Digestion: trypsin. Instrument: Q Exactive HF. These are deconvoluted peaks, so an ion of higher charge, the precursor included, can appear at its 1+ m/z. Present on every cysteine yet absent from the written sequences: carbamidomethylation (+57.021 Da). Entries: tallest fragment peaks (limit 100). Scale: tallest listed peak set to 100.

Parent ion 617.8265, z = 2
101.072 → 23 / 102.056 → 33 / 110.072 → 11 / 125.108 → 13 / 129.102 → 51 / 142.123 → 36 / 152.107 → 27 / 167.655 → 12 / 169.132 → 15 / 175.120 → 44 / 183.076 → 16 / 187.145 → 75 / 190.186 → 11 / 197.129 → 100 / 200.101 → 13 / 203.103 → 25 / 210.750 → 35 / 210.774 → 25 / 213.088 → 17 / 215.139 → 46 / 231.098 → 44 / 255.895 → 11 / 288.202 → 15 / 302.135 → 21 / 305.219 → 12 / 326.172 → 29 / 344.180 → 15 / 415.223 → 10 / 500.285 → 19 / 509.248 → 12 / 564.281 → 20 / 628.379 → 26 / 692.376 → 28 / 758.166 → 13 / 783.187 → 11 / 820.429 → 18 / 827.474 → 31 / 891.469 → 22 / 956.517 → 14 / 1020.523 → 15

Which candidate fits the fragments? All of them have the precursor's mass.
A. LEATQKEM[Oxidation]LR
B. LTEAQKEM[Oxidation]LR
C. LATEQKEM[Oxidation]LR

It is B, LTEAQKEM[Oxidation]LR. For the b and y ions, the match counts are 6 for A, 10 for B and 6 for C.

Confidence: 99%
Marked peaks: 197.13 -> b2-H2O; 187.15 -> a2; 215.14 -> b2; 231.10 -> TE internal; 175.12 -> y1; 102.06 -> Imm-E; 827.47 -> y7-CH4SO; 326.17 -> b3-H2O; 692.38 -> y5; 628.38 -> y5-CH4SO; 203.10 -> TE-CO internal; 101.07 -> Imm-Q; 891.47 -> y7; 302.14 -> TEA internal; 564.28 -> y4; 500.29 -> y4-CH4SO; 820.43 -> y6; 213.09 -> TE-H2O internal; 288.20 -> y2; 1020.52 -> y8; 344.18 -> b3; 956.52 -> y8-CH4SO; 200.10 -> AQ internal; 415.22 -> b4